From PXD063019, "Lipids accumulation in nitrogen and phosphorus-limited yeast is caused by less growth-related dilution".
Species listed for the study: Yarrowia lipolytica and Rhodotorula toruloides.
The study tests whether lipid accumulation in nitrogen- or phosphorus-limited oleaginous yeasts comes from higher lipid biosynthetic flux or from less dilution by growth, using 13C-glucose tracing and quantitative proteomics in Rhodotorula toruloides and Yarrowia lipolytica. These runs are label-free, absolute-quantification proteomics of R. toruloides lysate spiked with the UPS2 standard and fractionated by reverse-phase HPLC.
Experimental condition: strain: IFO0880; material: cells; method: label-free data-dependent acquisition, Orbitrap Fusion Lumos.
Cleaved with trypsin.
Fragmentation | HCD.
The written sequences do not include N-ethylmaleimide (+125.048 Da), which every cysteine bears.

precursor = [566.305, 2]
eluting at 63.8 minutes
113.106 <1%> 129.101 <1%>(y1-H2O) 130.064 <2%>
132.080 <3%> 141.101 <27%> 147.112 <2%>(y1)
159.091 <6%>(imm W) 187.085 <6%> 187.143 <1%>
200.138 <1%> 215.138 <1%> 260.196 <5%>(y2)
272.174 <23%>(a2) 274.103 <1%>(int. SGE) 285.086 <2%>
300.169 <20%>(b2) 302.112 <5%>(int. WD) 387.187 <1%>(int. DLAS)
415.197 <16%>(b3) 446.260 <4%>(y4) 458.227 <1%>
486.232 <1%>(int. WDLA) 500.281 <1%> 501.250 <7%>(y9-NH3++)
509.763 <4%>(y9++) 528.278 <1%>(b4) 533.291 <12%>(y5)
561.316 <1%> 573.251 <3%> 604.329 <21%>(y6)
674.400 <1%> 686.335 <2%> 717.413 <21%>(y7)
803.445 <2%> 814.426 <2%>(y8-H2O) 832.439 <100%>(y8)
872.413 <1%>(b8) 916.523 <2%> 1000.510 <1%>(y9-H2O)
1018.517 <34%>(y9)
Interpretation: IWDLASGELK
Match probability: 0.99
Mods: none | Matched intensity: 83% | Backbone bonds with an ion: 8 of 9 | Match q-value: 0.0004